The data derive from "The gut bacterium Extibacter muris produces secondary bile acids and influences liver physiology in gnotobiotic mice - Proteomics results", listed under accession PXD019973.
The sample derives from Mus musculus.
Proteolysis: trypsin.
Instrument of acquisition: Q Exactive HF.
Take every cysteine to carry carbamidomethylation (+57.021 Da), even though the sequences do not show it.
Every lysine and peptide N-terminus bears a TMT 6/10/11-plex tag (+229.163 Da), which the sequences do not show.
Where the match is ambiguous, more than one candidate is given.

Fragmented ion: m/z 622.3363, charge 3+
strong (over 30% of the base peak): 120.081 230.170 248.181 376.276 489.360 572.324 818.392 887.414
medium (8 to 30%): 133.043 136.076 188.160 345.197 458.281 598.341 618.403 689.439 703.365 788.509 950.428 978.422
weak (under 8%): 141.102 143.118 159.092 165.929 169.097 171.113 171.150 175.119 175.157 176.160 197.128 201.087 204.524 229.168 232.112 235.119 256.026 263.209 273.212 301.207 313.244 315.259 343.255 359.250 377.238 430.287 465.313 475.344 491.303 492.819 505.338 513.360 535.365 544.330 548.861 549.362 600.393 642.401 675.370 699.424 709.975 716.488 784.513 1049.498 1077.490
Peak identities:
133.043  imm(C(cam))
143.118  internal-VA-CO
171.113  internal-VA
201.087  internal-AE
230.170  intact tag
345.197  b1+
359.250  y1-NH3+
376.276  y1+
430.287  a2+
458.281  b2+
489.360  y2+
544.330  a3+
572.324  b3+
600.393  y3-H2O+
618.403  y3+
675.370  a4+
689.439  y4+
703.365  b4+
788.509  y5+
818.392  b5+
950.428  a6+
978.422  b6+
1049.498  a7+
1077.490  b7+
Shortlist:
1. DLNMDCVVAEIK (confident, 99%)
Modified residues: only the fixed ones
Monoisotopic mass: 1863.9840 Da
Intensity explained: 67%
Cleavages seen: 11 of 11